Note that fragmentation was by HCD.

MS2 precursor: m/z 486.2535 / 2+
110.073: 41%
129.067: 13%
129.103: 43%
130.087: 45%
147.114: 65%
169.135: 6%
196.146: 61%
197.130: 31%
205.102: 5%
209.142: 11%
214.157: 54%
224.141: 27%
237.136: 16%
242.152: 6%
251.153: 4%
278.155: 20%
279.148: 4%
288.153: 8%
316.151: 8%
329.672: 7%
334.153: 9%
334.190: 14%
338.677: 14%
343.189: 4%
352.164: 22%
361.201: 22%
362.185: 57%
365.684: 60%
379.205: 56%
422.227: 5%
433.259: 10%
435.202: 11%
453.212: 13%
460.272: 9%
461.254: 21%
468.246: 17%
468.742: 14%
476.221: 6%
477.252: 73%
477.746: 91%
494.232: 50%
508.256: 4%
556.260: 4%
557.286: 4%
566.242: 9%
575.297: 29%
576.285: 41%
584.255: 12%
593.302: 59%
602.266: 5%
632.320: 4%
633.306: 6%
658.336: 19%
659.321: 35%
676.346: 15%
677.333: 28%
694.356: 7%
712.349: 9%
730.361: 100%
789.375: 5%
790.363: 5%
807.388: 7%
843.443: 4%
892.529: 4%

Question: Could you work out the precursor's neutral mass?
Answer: 970.492 Da, which is the difference m/z − 1.00728 multiplied by 2.

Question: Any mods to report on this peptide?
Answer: No reportable modification.

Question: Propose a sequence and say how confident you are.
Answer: QIHVDTMK [99%]

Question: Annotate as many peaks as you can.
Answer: 147.114: y1 | 278.155: y2 | 494.232: y4 | 730.361: y6 | 365.684: y6++ | 843.443: y7 | 422.227: y7++ | 242.152: b2 | 593.302: b5 | 694.356: b6 | 129.103: y1-H2O | 130.087: y1-NH3 | 476.221: y4-H2O | 712.349: y6-H2O | 224.141: b2-H2O | 361.201: b3-H2O | 362.185: b3-NH3 | 460.272: b4-H2O | 461.254: b4-NH3 | 575.297: b5-H2O | 576.285: b5-NH3 | 288.153: b5-H2O++ | 676.346: b6-H2O | 677.333: b6-NH3 | 338.677: b6-H2O++ | 807.388: b7-H2O | 214.157: a2 | 477.252: p-H2O++ | 477.746: p-NH3++ | 209.142: int. HV-CO | 237.136: int. HV | 251.153: int. IH | 316.151: int. VDT | 352.164: int. HVD | 453.212: int. HVDT | 110.073: imm(H)